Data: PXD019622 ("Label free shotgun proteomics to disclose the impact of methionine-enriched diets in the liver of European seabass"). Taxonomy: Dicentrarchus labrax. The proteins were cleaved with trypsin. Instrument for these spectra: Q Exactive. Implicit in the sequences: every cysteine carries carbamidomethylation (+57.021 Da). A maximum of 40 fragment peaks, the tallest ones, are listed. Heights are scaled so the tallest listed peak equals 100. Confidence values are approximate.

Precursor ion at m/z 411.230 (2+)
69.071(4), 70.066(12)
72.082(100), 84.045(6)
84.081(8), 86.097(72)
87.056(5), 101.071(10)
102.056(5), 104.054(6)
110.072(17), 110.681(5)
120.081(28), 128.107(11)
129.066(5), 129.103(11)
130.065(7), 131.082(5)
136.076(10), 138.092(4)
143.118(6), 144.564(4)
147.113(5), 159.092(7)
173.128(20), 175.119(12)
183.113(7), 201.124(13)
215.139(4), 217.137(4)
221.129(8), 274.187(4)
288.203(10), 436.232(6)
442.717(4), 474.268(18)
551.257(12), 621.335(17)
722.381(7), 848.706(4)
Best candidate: VTFGELR
Reliability: firm
Competing matches: none
Mods: none
Chemical formula: C37H60N10O11
Matched intensity: 63%
Backbone bonds with an ion: 5 of 6
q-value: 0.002
Protein match: Acetoacetyl-CoA synthetase (aacs, A0A8C4HZ94)
Organism: Dicentrarchus labrax
Measured neutral mass: 820.445 Da
Fragment assignments: y1 175.12, y2 288.20, y4 474.27, y5 621.34, y6 722.38, b2 201.12, b2-H2O 183.11, a2 173.13, Imm-V 72.08, Imm-E-H2O 84.05, Imm-L/I 86.10, Imm-E 102.06, Imm-F 120.08